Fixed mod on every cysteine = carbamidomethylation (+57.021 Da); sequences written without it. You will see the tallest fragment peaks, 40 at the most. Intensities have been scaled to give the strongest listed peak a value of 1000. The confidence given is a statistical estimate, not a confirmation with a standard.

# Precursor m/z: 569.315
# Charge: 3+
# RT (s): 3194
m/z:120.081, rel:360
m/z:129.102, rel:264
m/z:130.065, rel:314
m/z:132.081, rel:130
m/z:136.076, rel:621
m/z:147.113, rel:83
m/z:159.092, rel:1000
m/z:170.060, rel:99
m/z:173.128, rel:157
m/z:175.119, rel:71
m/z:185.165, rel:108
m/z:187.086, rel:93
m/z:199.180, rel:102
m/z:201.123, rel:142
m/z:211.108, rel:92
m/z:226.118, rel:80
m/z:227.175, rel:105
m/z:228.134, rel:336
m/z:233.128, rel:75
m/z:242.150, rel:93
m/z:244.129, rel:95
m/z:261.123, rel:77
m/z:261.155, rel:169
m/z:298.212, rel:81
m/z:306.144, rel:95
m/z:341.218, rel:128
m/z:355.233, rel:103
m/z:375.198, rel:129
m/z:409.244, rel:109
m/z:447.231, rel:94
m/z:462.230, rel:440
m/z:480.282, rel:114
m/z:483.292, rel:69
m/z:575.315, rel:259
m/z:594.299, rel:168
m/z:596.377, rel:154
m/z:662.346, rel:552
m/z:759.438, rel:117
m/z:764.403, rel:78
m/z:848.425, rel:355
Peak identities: {"147.11": "y1 +K", "261.16": "y2 +N", "375.20": "y3 +N", "462.23": "y4 +S", "575.32": "y5 +L", "662.35": "y6 +S", "848.43": "y7 +W", "228.13": "b2 +VQ", "341.22": "b3 +L", "596.38": "b6 +LAA", "759.44": "b7 +Y", "129.10": "y1-H2O", "244.13": "y2-NH3", "211.11": "b2-NH3", "173.13": "SL-CO internal", "199.18": "LL-CO internal", "201.12": "SL internal", "227.18": "LL internal", "242.15": "QL internal", "298.21": "LLA internal", "306.14": "AAY internal", "355.23": "QLL internal", "136.08": "imm(Y)", "159.09": "imm(W)"}
Best hit: VQLLAAYVWSLSNNK
How sure: 99%
Intensity explained: 74%
Bonds covered: 11 of 14
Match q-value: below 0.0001
Source protein: Cbb3-type cytochrome c oxidase subunit (VSAL_I1566, B6ELT3)
Position in protein: 310-324
Species: Aliivibrio salmonicida

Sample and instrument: The sample was taken from Aliivibrio salmonicida LFI1238. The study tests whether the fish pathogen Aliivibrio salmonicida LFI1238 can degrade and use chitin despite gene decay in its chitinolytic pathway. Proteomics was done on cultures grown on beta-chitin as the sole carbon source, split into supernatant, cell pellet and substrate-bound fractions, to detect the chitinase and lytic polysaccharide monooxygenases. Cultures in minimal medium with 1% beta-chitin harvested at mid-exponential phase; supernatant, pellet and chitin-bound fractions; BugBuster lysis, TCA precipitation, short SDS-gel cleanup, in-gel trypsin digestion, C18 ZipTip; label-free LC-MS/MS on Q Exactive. Recorded for this sample: strain: LFI1238; medium: minimal medium with 1% beta-chitin as sole carbon source; time: mid-exponential phase. Protein cleavage by trypsin. MS/MS on Q Exactive, fragmentation by HCD.